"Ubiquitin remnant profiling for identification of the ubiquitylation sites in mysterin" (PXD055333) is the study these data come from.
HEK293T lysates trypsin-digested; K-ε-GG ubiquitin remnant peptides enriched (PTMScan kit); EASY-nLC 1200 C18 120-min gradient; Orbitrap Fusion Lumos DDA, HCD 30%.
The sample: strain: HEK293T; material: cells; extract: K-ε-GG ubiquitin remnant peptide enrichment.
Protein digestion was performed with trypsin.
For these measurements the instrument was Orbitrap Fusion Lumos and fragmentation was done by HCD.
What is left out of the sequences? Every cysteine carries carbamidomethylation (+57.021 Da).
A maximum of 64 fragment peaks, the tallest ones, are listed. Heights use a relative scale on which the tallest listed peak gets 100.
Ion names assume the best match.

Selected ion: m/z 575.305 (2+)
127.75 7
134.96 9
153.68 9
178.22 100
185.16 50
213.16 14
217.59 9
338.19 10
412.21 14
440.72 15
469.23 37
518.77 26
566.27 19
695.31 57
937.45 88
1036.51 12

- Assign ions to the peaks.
  338.19: y(2); 566.27: y(4); 695.31: y(5); 937.45: y(6); 469.23: y(6)^2; 1036.51: y(7); 518.77: y(7)^2; 213.16: b(2); 185.16: a(2)

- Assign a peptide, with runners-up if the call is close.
  LVK[GG]ENNYR (prob. 0.99)

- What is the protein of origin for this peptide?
  THO complex subunit 3 (THOC3, Q96J01), residues 89 to 96.